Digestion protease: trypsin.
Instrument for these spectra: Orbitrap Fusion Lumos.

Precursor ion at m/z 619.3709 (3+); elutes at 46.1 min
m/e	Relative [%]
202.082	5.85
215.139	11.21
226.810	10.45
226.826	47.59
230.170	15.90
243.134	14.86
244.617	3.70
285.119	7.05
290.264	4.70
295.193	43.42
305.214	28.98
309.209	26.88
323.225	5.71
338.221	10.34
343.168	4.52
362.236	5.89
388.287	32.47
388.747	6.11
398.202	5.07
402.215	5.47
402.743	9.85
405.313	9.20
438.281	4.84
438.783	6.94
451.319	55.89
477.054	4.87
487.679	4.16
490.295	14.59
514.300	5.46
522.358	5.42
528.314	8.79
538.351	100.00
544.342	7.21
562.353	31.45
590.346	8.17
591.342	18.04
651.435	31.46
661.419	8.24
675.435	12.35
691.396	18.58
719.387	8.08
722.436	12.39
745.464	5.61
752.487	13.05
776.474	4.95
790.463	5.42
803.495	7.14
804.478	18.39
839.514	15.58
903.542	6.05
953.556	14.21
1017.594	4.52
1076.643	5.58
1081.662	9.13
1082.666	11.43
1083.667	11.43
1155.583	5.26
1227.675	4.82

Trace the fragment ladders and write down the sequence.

The 3+ precursor ion, m/z 619.3709, has neutral mass 1855.091 Da.

y ions, from the C-terminus, starting at water plus a proton (19.018):
y1 451.319: +432.301 = K(+304.21)
y2 538.351: +87.032 = S
y3 651.435: +113.084 = L/I
y4 752.487: +101.052 = T
y5 839.514: +87.027 = S
y6 953.556: +114.042 = N
Last y ion to whole peptide (MH+): 902.54 = residues not identified by this step

From a start of one proton (1.007), the b ions read from the N-terminal end:
b2 243.134: +242.127 = a gap that fits E + L/I (order open)
b3 675.435: +432.301 = K(+304.21)
b4 804.478: +129.043 = E
b5 903.542: +99.064 = V
b6 1017.594: +114.052 = N

Combined: [242.127 Da]K(tmtpro)EVNSTLSK(tmtpro). These steps give only the mass of each gap. Any L could be I.

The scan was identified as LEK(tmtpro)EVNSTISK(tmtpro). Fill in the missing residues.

- LE: calculated 242.127, observed 242.127
Peptide mass: 1855.091 Da (calculated).

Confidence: 99%
Marked peaks: 538.351 is y2, 451.319 is y1, 651.435 is y3, 562.353 is internal-EK(tmtpro), 305.214 is intact tag, 691.396 is internal-EK(tmtpro)E, 804.478 is b4, 591.342 is y8 2+, 839.514 is y5, 243.134 is b2, 953.556 is y6, 752.487 is y4, 675.435 is b3, 215.139 is a2, 338.221 is b3 2+, 402.743 is b4 2+, 661.419 is internal-K(tmtpro)EV, 544.342 is internal-EK(tmtpro)-H2O, 903.542 is b5, 202.082 is internal-NS, 790.463 is internal-EK(tmtpro)EV, 1017.594 is b6